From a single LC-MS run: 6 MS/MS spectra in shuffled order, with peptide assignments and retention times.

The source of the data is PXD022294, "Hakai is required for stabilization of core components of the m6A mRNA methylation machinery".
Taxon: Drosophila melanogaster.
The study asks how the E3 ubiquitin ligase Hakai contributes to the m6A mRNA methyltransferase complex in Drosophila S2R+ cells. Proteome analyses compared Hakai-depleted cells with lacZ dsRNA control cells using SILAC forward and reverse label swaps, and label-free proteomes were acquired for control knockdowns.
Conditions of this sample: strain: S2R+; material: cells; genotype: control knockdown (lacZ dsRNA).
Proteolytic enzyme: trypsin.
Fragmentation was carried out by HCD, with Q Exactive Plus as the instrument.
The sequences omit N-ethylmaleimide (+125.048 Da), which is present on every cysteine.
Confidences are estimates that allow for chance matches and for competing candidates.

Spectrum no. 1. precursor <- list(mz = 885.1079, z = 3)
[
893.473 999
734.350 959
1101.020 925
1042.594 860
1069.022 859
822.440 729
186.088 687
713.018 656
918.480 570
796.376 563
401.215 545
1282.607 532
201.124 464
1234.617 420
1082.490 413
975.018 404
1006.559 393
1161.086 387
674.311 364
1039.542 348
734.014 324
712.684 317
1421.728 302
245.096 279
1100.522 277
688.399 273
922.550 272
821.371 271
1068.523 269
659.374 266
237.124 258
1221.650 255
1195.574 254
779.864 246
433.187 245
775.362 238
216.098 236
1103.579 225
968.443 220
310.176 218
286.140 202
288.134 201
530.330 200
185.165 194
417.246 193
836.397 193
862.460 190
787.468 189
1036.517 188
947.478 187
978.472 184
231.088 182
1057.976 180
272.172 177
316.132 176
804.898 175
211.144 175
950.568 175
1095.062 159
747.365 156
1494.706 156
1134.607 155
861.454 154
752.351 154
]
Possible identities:
1) ANFDQEINTAKAESQLAYELQAAK [0.99]
Peak labels: 417.246 (y4), 530.330 (y5), 659.374 (y6), 822.440 (y7), 893.473 (y8), 1006.559 (y9), 1134.607 (y10), 1221.650 (y11), 1421.728 (y13), 861.454 (y16^2), 918.480 (y17^2), 975.018 (y18^2), 1039.542 (y19^2), 1103.579 (y20^2), 1161.086 (y21^2), 1234.617 (y22^2), 186.088 (b2), 201.124 (y2-NH3), 1095.062 (y20-NH3^2), 316.132 (b3-NH3)
RT: 185.3 min

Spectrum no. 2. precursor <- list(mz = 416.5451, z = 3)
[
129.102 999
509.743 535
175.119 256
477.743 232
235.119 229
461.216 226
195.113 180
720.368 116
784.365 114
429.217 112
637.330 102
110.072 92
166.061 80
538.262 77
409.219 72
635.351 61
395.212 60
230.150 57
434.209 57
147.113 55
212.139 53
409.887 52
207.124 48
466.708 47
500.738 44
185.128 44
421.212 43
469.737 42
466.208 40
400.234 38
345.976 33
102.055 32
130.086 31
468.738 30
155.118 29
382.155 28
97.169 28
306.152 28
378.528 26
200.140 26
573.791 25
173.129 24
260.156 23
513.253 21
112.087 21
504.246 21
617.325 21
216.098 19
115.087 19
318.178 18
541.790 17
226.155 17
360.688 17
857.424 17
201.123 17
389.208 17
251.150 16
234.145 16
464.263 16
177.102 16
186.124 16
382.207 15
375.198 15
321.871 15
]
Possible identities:
1) TKPHM[Oxidation]VESFR [0.99]
Peak labels: 175.119 (y1), 409.219 (y3), 538.262 (y4), 637.330 (y5), 784.365 (y6), 461.216 (y7^2), 509.743 (y8^2), 573.791 (y9^2), 230.150 (b2), 464.263 (b4), 306.152 (b5^2), 720.368 (y6-CH4SO), 857.424 (y7-CH4SO), 429.217 (y7-CH4SO^2), 477.743 (y8-CH4SO^2), 500.738 (y8-H2O^2), 541.790 (y9-CH4SO^2), 212.139 (b2-H2O), 395.212 (p-CH4SO^3), 382.155 (PHM[Oxidation] internal), 102.055 (imm. E), 110.072 (imm. H), 112.087 (imm. R-NH3)
RT: 26.8 min

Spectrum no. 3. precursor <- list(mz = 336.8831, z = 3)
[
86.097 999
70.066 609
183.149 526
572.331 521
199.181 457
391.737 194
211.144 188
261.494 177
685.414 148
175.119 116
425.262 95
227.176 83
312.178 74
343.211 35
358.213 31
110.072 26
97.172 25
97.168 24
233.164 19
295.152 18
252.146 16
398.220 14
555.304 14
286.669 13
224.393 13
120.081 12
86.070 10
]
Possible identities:
1) LLPIFLHR [0.99]
Peak labels: 175.119 (y1), 312.178 (y2), 425.262 (y3), 572.331 (y4), 286.669 (y4^2), 685.414 (y5), 343.211 (y5^2), 391.737 (y6^2), 261.494 (y6^3), 227.176 (b2), 295.152 (y2-NH3), 555.304 (y4-NH3), 199.181 (a2), 183.149 (LP-CO internal), 211.144 (LP internal), 358.213 (PIF internal), 398.220 (FLH internal), 70.066 (imm. P), 86.097 (imm. L/I), 110.072 (imm. H), 120.081 (imm. F)
RT: 142.2 min

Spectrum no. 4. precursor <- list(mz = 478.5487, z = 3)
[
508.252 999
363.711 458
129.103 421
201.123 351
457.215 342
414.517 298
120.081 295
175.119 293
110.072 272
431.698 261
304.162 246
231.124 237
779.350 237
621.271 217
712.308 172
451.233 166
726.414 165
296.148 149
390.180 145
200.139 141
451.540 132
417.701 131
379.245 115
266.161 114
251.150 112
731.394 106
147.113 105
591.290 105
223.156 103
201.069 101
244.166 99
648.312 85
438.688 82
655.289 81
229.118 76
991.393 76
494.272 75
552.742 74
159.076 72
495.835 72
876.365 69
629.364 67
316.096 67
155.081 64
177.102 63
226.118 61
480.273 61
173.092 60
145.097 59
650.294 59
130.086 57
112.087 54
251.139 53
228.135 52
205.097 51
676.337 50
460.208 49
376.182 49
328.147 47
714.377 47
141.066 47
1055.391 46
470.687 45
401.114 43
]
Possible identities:
1) KHIDCGM[Oxidation]GFER [0.99]
Peak labels: 175.119 (y1), 304.162 (y2), 451.233 (y3), 226.118 (y3^2), 508.252 (y4), 655.289 (y5), 328.147 (y5^2), 712.308 (y6), 470.687 (y7^2), 1055.391 (y8), 266.161 (b2), 379.245 (b3), 494.272 (b4), 779.350 (b6), 390.180 (b6^2), 591.290 (y5-CH4SO), 296.148 (y5-CH4SO^2), 648.312 (y6-CH4SO), 876.365 (y7-CH4SO), 438.688 (y7-CH4SO^2), 991.393 (y8-CH4SO), 457.215 (p-CH4SO^3), 401.114 (DCG internal), 110.072 (imm. H), 112.087 (imm. R-NH3), 120.081 (imm. F)
RT: 64.0 min

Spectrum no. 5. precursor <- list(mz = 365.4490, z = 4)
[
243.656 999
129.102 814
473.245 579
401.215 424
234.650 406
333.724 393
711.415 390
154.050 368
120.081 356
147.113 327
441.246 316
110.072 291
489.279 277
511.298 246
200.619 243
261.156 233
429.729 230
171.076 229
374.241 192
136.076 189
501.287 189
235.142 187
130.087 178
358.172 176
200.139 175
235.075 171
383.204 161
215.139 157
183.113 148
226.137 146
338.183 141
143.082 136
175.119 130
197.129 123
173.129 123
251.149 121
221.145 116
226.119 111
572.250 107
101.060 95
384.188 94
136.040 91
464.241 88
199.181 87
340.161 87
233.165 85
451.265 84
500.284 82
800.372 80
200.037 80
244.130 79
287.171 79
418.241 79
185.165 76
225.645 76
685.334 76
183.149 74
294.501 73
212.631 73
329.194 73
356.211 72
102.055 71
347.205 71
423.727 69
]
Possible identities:
1) AKNSISM[Oxidation]SIHLNK [0.99]
Peak labels: 147.113 (y1), 261.156 (y2), 374.241 (y3), 511.298 (y4), 711.415 (y6), 356.211 (y6^2), 429.729 (y7^2), 473.245 (y8^2), 200.139 (b2), 401.215 (b4), 129.102 (y1-H2O), 130.087 (y1-NH3), 244.130 (y2-NH3), 347.205 (y6-H2O^2), 441.246 (y8-CH4SO^2), 464.241 (y8-H2O^2), 183.113 (b2-NH3), 383.204 (b4-H2O), 384.188 (b4-NH3), 338.183 (SIH internal), 451.265 (SIHL internal), 110.072 (imm. H)
RT: 59.5 min

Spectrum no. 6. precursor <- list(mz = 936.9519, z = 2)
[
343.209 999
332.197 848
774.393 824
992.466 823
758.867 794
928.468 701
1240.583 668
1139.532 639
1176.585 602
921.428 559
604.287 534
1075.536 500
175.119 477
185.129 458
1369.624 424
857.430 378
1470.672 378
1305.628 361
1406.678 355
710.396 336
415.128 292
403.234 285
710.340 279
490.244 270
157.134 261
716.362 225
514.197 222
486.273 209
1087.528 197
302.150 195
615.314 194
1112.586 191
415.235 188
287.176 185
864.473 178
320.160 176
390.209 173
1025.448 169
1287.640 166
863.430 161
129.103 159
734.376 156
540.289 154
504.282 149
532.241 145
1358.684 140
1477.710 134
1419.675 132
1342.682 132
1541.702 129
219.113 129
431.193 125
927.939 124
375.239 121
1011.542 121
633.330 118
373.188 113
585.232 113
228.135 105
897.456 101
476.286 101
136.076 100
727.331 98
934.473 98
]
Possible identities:
1) ALFATETFAM[Oxidation]GLNM[Oxidation]PAR [0.99]
Peak labels: 175.119 (y1), 343.209 (y3), 490.244 (y4), 604.287 (y5), 774.393 (y7), 921.428 (y8), 992.466 (y9), 1139.532 (y10), 1240.583 (y11), 1369.624 (y12), 1470.672 (y13), 1541.702 (y14), 185.129 (b2), 332.197 (b3), 403.234 (b4), 504.282 (b5), 633.330 (b6), 734.376 (b7), 540.289 (y5-CH4SO), 710.396 (y7-CH4SO), 857.430 (y8-CH4SO), 928.468 (y9-CH4SO), 1075.536 (y10-CH4SO), 1176.585 (y11-CH4SO), 1305.628 (y12-CH4SO), 1406.678 (y13-CH4SO), 727.331 (y13-NH3^2), 1477.710 (y14-CH4SO), 486.273 (b5-H2O), 615.314 (b6-H2O), 716.362 (b7-H2O), 863.430 (b8-H2O), 934.473 (b9-H2O), 157.134 (a2), 375.239 (a4), 476.286 (a5), 927.939 (p-H2O^2), 219.113 (FA internal), 228.135 (LN internal), 302.150 (FAT-H2O internal), 320.160 (FAT internal)
RT: 164.8 min